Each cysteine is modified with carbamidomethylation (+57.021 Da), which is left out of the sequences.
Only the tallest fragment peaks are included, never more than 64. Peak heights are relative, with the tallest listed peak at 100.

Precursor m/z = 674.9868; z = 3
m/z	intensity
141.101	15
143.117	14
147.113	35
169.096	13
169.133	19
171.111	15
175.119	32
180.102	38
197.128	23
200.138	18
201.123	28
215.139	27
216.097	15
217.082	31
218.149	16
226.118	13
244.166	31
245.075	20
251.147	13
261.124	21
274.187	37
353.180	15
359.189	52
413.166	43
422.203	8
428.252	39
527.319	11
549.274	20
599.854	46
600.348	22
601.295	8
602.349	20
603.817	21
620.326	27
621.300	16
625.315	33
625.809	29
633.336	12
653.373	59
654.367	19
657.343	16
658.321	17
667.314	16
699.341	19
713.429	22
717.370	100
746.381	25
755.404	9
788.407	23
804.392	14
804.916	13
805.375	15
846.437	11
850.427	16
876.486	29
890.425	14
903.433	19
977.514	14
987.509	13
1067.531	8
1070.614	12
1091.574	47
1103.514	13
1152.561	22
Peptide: EIQSYTTPAEDAPAGVM[+15.9949]AR
Reliability: 90%
Close rivals: none in contention
PTMs: oxidation on M17 | Formula: C85H135N23O32S | Calculated mass: 2021.9364 Da | Error: +1.1 ppm | Intensity explained: 28% | Bonds covered: 5 of 18 | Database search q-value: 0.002
Explained peaks: 175.119 (y1), 215.139 (a2), 226.118 (int. PAG), 353.180 (b3-H2O), 359.189 (y7 2+), 413.166 (int. PAED), 653.373 (y7-CH4SO), 717.370 (y7), 788.407 (y8), 805.375 (b7-H2O), 903.433 (y9), 1103.514 (y11)

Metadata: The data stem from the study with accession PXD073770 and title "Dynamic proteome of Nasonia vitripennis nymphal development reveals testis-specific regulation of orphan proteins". The sample originates from Nasonia vitripennis. Protease: trypsin. The instrument was Q Exactive HF.